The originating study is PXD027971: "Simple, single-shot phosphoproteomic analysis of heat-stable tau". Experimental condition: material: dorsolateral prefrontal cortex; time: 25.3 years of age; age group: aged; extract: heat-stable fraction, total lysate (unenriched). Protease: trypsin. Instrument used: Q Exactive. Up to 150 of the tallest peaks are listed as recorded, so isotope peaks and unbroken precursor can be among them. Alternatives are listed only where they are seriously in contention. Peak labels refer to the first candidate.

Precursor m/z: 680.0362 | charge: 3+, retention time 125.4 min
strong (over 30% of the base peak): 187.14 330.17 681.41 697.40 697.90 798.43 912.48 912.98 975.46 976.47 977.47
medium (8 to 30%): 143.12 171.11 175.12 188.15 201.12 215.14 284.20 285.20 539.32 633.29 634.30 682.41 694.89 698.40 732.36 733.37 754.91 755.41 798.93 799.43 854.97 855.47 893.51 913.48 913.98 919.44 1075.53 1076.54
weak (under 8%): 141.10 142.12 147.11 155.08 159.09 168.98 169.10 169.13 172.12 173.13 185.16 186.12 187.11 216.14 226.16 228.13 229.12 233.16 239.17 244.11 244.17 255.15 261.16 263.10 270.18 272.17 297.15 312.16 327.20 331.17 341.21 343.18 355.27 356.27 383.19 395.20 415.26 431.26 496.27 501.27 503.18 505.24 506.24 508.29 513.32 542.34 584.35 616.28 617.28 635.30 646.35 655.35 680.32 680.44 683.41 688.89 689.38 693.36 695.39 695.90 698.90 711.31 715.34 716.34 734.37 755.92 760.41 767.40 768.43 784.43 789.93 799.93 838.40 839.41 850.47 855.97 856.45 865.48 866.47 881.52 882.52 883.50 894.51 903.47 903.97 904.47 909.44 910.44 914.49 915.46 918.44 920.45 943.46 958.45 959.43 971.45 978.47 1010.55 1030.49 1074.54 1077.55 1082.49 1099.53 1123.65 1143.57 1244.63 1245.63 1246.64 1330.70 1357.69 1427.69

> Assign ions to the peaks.
175.12	y1
272.17	y2
513.32	y4
584.35	y5
341.21	y6(2+)
881.52	y8
1010.55	y9
1123.65	y10
697.40	y12(2+)
754.91	y13(2+)
798.43	y14(2+)
854.97	y15(2+)
912.48	y16(2+)
646.35	y17(3+)
215.14	b2
330.17	b3
915.46	b8
1357.69	b12
255.15	y2-17
903.47	y16-18(2+)
903.97	y16-17(2+)
312.16	b3-18
187.14	a2
141.10	int(PA-28)
169.10	int(PA)
173.13	int(IS-28)
201.12	int(IS)
229.12	int(LD)
297.15	int(PAQ)
188.15	a2 M+1
216.14	b2 M+1
331.17	b3 M+1
697.90	y12(2+) M+1
698.40	y12(2+) M+2
698.90	y12(2+) M+3
755.41	y13(2+) M+1
755.92	y13(2+) M+2
798.93	y14(2+) M+1
799.43	y14(2+) M+2
799.93	y14(2+) M+3
855.47	y15(2+) M+1
855.97	y15(2+) M+2
882.52	y8 M+1
904.47	y16-17(2+) M+1
912.98	y16(2+) M+1
913.48	y16(2+) M+2
913.98	y16(2+) M+3

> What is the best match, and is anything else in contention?
TLDISN[Deamidated]NRLESLPAQLPR, probability 98%